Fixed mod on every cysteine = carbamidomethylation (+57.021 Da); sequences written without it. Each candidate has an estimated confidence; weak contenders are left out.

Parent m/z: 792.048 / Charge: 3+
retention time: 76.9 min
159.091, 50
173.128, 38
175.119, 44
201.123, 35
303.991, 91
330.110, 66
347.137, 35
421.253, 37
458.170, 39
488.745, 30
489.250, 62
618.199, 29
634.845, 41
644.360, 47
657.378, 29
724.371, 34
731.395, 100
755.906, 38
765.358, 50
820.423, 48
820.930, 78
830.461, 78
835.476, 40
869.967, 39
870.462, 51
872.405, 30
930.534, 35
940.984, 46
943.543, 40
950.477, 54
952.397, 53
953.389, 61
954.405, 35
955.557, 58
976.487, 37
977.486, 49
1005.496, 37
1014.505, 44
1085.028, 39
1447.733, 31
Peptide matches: {"EAM(ox)QCVEELNAQGLQHVFVR": 0.90}
Calculated monoisotopic mass: 2373.1206 Da; Bond coverage: 8 of 19; Taxon: Bos taurus; Measured neutral mass: 2373.122 Da
Fragment ions: y1 = 175.119, y3 = 421.253, y5 = 657.378, y8 = 955.557, y11^2 = 634.845, y13^2 = 755.906, y14^2 = 820.423, y15^2 = 869.967, y16-18^2 = 940.984, y17-17^2 = 1005.496, b3-18 = 330.110, b4-18 = 458.170, b5-18 = 618.199, int. AM(ox)Q = 347.137, y14^2+i = 820.930, y15^2+i = 870.462

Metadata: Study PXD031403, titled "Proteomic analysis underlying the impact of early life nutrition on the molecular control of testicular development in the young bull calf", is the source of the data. The biological source of the sample is Bos taurus. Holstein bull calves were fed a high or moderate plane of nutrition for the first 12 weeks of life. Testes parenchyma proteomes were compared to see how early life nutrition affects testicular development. Conditions of this sample: material: testes parenchyma. Cleavage enzyme: trypsin. Instrument used: Q Exactive. Fragmentation used: HCD.